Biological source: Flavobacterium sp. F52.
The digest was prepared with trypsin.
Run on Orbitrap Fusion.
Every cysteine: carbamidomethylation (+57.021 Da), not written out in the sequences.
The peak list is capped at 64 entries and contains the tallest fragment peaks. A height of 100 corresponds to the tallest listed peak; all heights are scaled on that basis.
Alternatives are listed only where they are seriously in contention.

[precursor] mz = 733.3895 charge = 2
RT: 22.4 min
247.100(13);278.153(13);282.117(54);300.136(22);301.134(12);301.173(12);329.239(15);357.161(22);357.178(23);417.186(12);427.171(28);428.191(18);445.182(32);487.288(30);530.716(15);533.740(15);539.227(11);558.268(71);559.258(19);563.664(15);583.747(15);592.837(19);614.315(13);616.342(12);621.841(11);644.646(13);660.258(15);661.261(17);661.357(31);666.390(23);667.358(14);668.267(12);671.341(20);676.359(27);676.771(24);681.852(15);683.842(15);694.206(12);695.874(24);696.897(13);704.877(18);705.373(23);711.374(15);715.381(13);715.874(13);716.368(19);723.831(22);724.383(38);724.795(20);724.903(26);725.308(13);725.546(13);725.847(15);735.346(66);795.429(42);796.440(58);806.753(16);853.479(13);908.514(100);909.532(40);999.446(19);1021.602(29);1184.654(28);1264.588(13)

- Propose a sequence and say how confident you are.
  #1 GSHYLIETVYKR (0.99)

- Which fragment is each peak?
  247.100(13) [unknown];278.153(13) [unknown];282.117(54) [b3];300.136(22) [unknown];301.134(12) [unknown];301.173(12) [unknown];329.239(15) [unknown];357.161(22) [unknown];357.178(23) [unknown];417.186(12) [a4];427.171(28) [b4-H2O];428.191(18) [unknown];445.182(32) [b4];487.288(30) [unknown];530.716(15) [unknown];533.740(15) [unknown];539.227(11) [unknown];558.268(71) [b5];559.258(19) [unknown];563.664(15) [unknown];583.747(15) [unknown];592.837(19) [y9 2+];614.315(13) [unknown];616.342(12) [unknown];621.841(11) [unknown];644.646(13) [unknown];660.258(15) [unknown];661.261(17) [unknown];661.357(31) [y10 2+];666.390(23) [y5];667.358(14) [unknown];668.267(12) [unknown];671.341(20) [b6];676.359(27) [unknown];676.771(24) [unknown];681.852(15) [unknown];683.842(15) [unknown];694.206(12) [unknown];695.874(24) [y11-H2O 2+];696.897(13) [unknown];704.877(18) [y11 2+];705.373(23) [y11 2+ M+1];711.374(15) [unknown];715.381(13) [unknown];715.874(13) [unknown];716.368(19) [unknown];723.831(22) [unknown];724.383(38) [precursor-H2O 2+];724.795(20) [unknown];724.903(26) [unknown];725.308(13) [unknown];725.546(13) [unknown];725.847(15) [unknown];735.346(66) [unknown];795.429(42) [y6];796.440(58) [unknown];806.753(16) [unknown];853.479(13) [unknown];908.514(100) [y7];909.532(40) [unknown];999.446(19) [unknown];1021.602(29) [y8];1184.654(28) [y9];1264.588(13) [unknown]

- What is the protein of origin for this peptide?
  ABC transporter-like protein (fbpC2, A0A1G5JDT3, Flavobacterium anhuiense), residues 281 to 292.

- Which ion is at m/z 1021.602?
  The annotation at m/z 1021.602 is y8, which stands for the last 8 residues (LIETVYKR), charge 1+.

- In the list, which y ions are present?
  y5, y6, y7, y8, y9, y10 and y11.

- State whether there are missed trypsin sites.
  After K11; 1 in total.